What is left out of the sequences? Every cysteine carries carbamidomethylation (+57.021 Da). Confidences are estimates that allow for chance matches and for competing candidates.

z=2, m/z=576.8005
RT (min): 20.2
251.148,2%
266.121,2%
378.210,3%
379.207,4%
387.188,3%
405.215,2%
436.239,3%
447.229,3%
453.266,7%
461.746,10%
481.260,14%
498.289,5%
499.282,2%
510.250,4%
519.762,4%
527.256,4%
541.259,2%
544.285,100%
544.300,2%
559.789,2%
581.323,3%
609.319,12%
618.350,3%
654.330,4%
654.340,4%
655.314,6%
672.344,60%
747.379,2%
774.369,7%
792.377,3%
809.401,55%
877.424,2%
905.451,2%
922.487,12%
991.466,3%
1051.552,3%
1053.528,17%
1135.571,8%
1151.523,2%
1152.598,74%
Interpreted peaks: 447.229 is y5, 544.285 is y6, 672.344 is y7, 809.401 is y8, 922.487 is y9, 461.746 is y9^2, 1053.528 is y10, 481.260 is b4, 609.319 is b5, 527.256 is y6-NH3, 654.330 is y7-H2O, 655.314 is y7-NH3, 792.377 is y8-NH3, 453.266 is a4, 581.323 is a5, 1152.598 is prec, 251.148 is internal IH, 379.207 is internal IHQ, 510.250 is internal MIHQ
Candidate: VMIHQPSGGAR 99%
PTMs: none; Elemental formula: C48H81N17O14S; Calculated monoisotopic mass: 1151.5870 Da; Error: -0.4 ppm; Share of listed intensity explained: 85%; Measured neutral mass: 1151.586 Da; Residues the ladder does not order: S7-R11

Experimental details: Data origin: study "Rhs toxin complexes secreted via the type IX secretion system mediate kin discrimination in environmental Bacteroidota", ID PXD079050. Sample origin: Chryseobacterium nematophagum. The sample: material: culture supernatant (secreted proteins); time: overnight culture; extract: TCA precipitation. The enzyme used for digestion was trypsin. MS instrument: timsTOF HT.